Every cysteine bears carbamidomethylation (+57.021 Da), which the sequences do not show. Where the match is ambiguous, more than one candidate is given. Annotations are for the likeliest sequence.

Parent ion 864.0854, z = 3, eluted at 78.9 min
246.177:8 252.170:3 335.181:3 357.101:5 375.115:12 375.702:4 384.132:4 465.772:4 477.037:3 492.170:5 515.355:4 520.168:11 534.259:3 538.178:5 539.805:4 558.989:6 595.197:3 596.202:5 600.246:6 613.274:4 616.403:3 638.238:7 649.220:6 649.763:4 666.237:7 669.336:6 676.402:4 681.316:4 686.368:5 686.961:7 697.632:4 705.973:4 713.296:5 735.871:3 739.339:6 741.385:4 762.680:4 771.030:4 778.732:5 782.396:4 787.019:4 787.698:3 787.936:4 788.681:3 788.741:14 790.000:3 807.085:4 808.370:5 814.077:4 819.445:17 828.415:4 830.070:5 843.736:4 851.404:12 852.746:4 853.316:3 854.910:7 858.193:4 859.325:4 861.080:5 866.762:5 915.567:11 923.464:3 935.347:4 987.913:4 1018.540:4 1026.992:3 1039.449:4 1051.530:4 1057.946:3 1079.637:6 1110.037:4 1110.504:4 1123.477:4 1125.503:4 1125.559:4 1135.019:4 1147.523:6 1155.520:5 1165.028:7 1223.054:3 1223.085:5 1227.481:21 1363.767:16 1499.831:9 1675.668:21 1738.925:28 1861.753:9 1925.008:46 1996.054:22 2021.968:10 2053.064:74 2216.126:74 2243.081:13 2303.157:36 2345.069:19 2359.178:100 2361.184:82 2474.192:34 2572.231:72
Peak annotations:
- y5+, 515.36
- y6+ +T, 616.40
- y8+ +WL, 915.57
- y12+, 1363.77
- y14++ +HH, 819.45
- y15+ +T, 1738.93
- y16+ +W, 1925.01
- y17+ +A, 1996.05
- y18+ +G, 2053.06
- y19+ +Y, 2216.13
- y20+ +S, 2303.16
- b4+, 375.12
- b5+ +Y, 538.18
- b6+ +G, 595.20
- b7+ +A, 666.24
- b11+, 1227.48
- b13++ +PT, 713.30
- b15+ +SY, 1675.67
- b16+ +W, 1861.75
- b21+, 2345.07
- b4-H2O+, 357.10
- b5-H2O+, 520.17
- b9-H2O+, 935.35
- b19-H2O++, 1057.95
- a7+, 638.24
Rank 1: DDGSYGAWTHHPTSYWLTGLVVK (high)
Modified residues: none; Molecular formula: C120H168N30O35; Calculated monoisotopic mass: 2589.2288 Da; Share of listed intensity explained: 42%; Backbone bonds with an ion: 14 of 22; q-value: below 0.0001; Stretches of unproven order: D1-G3, P12-T13, S14-Y15, G19-V21, V22-K23

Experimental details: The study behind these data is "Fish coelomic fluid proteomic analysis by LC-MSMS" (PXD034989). The proteins were cleaved with trypsin. Spectra from timsTOF Pro.